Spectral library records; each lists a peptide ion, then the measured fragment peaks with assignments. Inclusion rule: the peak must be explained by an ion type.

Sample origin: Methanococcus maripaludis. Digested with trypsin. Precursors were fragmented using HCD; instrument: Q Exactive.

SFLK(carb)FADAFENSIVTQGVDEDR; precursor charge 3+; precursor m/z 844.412
175.1196	291	y1
201.1241	72	internal-SI
207.1134	177	a2
230.1142	67	internal-TQ
235.1086	296	b2
272.1243	61	internal-GVD
277.1189	59	internal-FE
285.1927	78	internal-LK(carb)
290.1468	130	y2
315.1669	39	internal-NSI
334.1408	65	internal-FAD
348.1929	158	b3
401.1796	50	y3-H2O
419.1899	263	y3
502.2673	72	b4-NH3
519.2940	108	b4
534.2173	245	y4
633.2849	115	y5
649.3345	41	b5-NH3
690.3076	664	y6
691.8220	52	b12-H2O^2
720.3730	49	b6-NH3
800.3516	50	y7-H2O
801.3408	165	y7-NH3
818.3638	184	y7
852.4252	50	b7
901.4039	41	y8-H2O
906.4410	77	b8-NH3
919.4138	914	y8
923.4647	115	b8
1000.4684	50	y9-H2O
1001.4576	53	y9-NH3
1018.4825	999	y9
1070.5355	62	b9
1131.5670	191	y10
1200.5804	44	y11-H2O
1218.6023	86	y11
1332.6460	81	y12
Match confidence: 0.90

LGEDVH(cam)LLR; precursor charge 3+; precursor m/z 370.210
84.0453	27	immonium E-H2O
86.0973	999	immonium L/I
102.0557	36	immonium E
110.0720	30	immonium H
112.0874	13	immonium R-NH3
143.1183	57	a2
158.0928	21	y1-NH3
159.0769	123	internal-GE-CO
171.1133	46	b2
175.1194	201	y1
187.0719	134	internal-GE
227.0662	15	internal-ED-H2O
245.0770	26	internal-ED
271.1770	12	y2-NH3
284.0884	26	internal-GED-H2O
288.2036	131	y2
294.1571	37	internal-VH(cam)
298.1882	441	y4^2
302.0991	217	internal-GED
308.1723	37	internal-H(cam)L
347.7224	266	y5^2
401.2880	273	y3
405.2361	185	y6^2
409.1841	25	internal-DVH(cam)
460.7523	74	y7-H2O^2
469.7575	86	y7^2
489.2635	31	y8-H2O^2
498.2685	435	y8^2
578.3433	23	y4-NH3
595.3687	331	y4
680.3386	19	a6
694.4371	85	y5
708.3312	33	b6
792.4390	13	y6-NH3
809.4648	129	y6
821.4182	15	b7
Match confidence: 0.90